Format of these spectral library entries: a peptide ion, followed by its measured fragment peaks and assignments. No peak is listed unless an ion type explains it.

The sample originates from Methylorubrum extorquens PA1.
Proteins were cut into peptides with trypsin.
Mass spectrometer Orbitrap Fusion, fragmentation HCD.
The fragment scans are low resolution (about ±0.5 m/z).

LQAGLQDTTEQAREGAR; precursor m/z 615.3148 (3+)
175.13;19 y1,214.19;35 a2,225.11;70 b2-NH3,242.13;239 b2,313.15;32 b3,353.14;26 b4-NH3,370.10;27 b4,509.21;21 y9++,559.82;199 y10++,571.78;173 y16-H2O+++
617.40;172 y11++,681.49;233 y12++,738.05;85 y13++,766.66;550 y14++,801.92;1000 y15++,866.12;40 y16++
Probability correct: 99%

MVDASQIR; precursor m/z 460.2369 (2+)
158.06;285 y1-NH3,175.13;62 y1,203.13;994 a2,231.02;150 b2,271.22;29 y2-NH3,288.22;30 y2,416.32;27 y3,503.30;120 y4,556.33;17 y5-H2O,574.33;292 y5
575.42;39 y5 M+1,671.37;23 y6-H2O,672.31;45 y6-NH3,689.42;1000 y6,690.41;237 y6 M+1,788.51;130 y7,789.55;31 y7 M+1
Probability correct: 99%